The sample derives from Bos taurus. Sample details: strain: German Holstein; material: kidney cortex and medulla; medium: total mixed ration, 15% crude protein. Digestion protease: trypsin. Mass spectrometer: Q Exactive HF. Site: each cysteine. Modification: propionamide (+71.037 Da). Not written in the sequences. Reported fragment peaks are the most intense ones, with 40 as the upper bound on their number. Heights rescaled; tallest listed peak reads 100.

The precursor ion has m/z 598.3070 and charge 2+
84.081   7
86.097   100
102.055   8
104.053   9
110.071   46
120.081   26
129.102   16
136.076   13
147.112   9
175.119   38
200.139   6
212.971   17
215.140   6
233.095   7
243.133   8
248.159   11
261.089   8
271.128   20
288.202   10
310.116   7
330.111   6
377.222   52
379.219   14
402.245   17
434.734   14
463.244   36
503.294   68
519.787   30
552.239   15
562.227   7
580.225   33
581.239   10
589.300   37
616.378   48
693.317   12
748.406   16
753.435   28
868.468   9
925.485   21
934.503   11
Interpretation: (+27.99)-ELGDHITNLR [good]
Calculated monoisotopic mass: 1194.5993 Da | Precursor error: +0.1 ppm | Matched intensity: 73% | Backbone bonds with an ion: 9 of 9 | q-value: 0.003 | Precursor neutral mass: 1194.599 Da | Order not fixed by the main ion series: none
Peaks accounted for:
imm. L/I: 86.097
imm. E: 102.055
imm. H: 110.071
y1: 175.119
internal IT: 215.140
a2: 243.133
b2: 271.128
y2: 288.202
internal GDH: 310.116
y6^2: 377.222
y3: 402.245
y7^2: 434.734
y8^2: 463.244
y4: 503.294
y9^2: 519.787
b5-H2O: 562.227
parent-H2O^2: 589.300
y5: 616.378
b6: 693.317
y6: 753.435
y7: 868.468
y8: 925.485